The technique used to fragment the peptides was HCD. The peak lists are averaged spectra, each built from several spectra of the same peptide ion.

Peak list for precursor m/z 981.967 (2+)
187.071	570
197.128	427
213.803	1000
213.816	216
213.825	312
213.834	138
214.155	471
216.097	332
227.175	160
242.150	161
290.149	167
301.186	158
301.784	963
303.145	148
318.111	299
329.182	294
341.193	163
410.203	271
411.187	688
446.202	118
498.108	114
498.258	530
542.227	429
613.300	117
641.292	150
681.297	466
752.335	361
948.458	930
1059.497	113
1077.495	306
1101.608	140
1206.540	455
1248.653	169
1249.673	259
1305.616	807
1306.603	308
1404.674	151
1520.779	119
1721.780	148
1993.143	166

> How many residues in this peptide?
Peptide length = 18 residues.

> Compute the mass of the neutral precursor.
1961.919 Da [(m/z − 1.00728) × 2].

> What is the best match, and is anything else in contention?
QLGEMVVEEPVAGSFSHF
Confidence in the match: secure

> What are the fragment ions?
y2+ at 303.145, y6+ at 681.297, y7+ at 752.335, y9+ at 948.458, y10+ at 1077.495, y11+ at 1206.540, y12+ at 1305.616, y13+ at 1404.674, y16+ at 1721.780, b2+ at 242.150, y10-H2O+ at 1059.497, b4-H2O+ at 410.203, b4-NH3+ at 411.187, b5-NH3+ at 542.227, b6-NH3+ at 641.292, a2+ at 214.155, internal-GE at 187.071, internal-PV at 197.128, internal-AGS at 216.097, internal-GEM at 318.111, y12+ isotope at 1306.603

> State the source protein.
Aromatic amino acid transport protein AroP (aroP, P15993), residues 65 to 82.

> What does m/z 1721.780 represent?
mz=1721.780; ion=y16+; description=the last 16 residues (GEMVVEEPVAGSFSHF), charge 1+

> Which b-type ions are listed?
b2.